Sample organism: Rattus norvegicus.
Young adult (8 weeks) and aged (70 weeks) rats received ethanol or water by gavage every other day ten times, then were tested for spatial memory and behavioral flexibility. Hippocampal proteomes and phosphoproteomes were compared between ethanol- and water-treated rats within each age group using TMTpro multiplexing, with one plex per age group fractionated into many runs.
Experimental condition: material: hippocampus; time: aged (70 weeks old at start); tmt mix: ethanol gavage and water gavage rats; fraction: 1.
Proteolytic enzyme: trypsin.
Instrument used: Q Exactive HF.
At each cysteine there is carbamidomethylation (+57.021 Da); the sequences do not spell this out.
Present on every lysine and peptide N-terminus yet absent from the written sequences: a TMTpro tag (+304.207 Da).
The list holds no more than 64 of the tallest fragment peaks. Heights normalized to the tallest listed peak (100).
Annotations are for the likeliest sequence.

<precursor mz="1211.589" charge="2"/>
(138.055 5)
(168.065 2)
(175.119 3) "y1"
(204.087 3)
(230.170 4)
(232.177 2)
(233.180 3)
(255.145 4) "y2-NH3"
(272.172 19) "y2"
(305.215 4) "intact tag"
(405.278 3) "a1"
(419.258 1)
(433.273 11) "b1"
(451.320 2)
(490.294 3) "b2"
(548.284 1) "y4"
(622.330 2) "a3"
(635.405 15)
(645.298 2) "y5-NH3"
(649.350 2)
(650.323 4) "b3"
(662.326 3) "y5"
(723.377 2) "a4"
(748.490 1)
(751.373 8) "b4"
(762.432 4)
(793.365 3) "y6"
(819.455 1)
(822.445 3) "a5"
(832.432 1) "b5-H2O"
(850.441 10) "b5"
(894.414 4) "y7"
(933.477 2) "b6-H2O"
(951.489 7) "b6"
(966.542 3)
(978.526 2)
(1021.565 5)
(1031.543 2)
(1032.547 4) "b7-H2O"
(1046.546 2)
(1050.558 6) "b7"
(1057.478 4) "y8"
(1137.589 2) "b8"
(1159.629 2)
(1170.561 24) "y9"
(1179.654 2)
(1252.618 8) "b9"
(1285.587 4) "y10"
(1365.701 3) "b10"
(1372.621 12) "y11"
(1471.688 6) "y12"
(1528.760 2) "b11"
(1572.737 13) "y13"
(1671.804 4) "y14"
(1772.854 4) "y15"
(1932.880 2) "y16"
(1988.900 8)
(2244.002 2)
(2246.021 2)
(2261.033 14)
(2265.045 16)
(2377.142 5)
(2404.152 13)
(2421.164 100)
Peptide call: QGCTVTVSDLYTMNFEPR
Confidence: confident, 99%
Modified residues: only the fixed ones; Chemical formula: C98[13C]7H165N25[15N]2O34S2; Bond coverage: 16 of 17; Observed mass: 2421.163 Da; Order taken from the database: F15-E16